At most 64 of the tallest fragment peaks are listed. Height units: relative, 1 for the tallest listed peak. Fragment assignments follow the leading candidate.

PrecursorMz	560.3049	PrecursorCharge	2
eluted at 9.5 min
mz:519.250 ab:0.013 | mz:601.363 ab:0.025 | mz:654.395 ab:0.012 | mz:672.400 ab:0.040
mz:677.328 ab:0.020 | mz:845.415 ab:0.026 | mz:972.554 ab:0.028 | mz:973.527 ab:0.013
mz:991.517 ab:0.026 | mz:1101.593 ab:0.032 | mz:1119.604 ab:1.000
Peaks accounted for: 601.36 is y6+ | 672.40 is y7+ | 972.55 is y10+ | 519.25 is b5+ | 677.33 is b7+ | 845.42 is b9+ | 973.53 is b10+ | 654.40 is y7-H2O+
Likeliest peptide: FGDKASAPAKK
Assignment confidence: high, 90%
Also possible: none in contention
Mods: none
Formula: C50H82N14O15
Theoretical neutral mass: 1118.6084 Da
Explained intensity: 14%
Bond coverage: 6 of 10
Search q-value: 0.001
Protein match: Zinc finger protein dpff-1 (dpff-1, Q09477)
Taxon: Caenorhabditis elegans
Order not fixed by the main ion series: G2-K4, S6-A7, P8-A9

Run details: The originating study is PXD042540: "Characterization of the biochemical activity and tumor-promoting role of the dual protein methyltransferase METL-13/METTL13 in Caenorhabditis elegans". The biological material was derived from Caenorhabditis elegans. Enzyme: Glu-C.